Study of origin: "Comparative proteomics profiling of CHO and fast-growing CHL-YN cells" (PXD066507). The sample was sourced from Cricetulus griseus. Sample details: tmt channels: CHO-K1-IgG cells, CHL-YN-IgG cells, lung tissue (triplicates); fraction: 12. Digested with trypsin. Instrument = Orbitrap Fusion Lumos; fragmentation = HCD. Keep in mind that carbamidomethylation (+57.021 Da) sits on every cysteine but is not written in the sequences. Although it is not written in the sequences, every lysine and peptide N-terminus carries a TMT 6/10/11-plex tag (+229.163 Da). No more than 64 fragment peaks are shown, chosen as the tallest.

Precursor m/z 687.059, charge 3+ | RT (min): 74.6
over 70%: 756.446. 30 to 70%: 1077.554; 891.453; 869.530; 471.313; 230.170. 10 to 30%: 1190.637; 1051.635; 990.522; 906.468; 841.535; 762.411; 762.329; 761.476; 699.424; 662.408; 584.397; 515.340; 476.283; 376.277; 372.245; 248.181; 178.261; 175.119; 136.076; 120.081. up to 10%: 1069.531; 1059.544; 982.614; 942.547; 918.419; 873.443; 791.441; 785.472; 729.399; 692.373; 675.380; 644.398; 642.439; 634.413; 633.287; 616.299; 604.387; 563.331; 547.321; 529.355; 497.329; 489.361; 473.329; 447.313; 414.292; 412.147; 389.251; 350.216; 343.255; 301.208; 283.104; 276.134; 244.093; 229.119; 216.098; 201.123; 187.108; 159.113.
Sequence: AAVLDGILSVESQASTIR
Confidence in the match: almost certain, 99%
Could also be: none
Elemental formula: C86[13C]4H156N23[15N]O30
Explained intensity: 61%
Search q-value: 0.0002
Organism: Cricetulus griseus
Measured neutral mass: 2058.155 Da
Fragment assignments:
159.113: int SV-CO
175.119: y1
187.108: int SV
201.123: int LS
216.098: int SQ
229.119: int LD
230.170: tag ion
301.208: b1
372.245: b2
389.251: y3
471.313: b3
476.283: y4
547.321: y5
584.397: b4
675.380: y6
699.424: b5
756.446: b6
762.411: y7
841.535: a7
869.530: b7
873.443: y8-H2O
891.453: y8
982.614: b8
990.522: y9
1051.635: b9-H2O
1059.544: y10-H2O
1077.554: y10
1190.637: y11